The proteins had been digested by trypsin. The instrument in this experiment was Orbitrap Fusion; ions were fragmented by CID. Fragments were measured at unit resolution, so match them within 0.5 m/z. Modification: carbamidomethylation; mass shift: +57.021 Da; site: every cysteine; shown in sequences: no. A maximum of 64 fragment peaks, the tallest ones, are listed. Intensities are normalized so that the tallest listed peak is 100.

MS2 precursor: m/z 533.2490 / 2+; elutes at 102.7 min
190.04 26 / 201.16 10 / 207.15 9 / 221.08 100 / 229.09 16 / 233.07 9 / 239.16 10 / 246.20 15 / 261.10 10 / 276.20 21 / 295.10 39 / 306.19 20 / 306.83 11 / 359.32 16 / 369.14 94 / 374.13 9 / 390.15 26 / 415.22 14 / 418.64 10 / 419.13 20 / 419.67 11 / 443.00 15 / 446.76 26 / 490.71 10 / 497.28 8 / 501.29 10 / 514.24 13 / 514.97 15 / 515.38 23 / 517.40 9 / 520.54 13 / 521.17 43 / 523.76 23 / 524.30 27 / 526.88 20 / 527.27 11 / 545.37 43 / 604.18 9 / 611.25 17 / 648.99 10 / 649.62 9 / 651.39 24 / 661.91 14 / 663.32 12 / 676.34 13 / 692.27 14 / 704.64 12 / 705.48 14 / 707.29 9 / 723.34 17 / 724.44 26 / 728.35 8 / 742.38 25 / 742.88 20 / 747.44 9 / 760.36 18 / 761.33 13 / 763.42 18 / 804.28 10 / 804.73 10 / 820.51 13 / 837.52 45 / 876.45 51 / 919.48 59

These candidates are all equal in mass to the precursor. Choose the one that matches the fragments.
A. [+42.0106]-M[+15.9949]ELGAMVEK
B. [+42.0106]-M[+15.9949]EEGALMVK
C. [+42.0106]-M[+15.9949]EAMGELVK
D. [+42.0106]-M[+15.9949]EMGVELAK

Chosen: C ([+42.0106]-M[+15.9949]EAMGELVK).

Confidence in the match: 95%
Fragment annotation: 190.04 is b_1+ | 246.20 is y_2+ | 359.32 is y_3+ | 390.15 is b_3+ | 521.17 is b_4+ | 524.30 is precursor-H2O++ | 545.37 is y_5+ | 676.34 is y_6+ | 707.29 is b_6+ | 747.44 is y_7+ | 876.45 is y_8+ | 919.48 is b_8+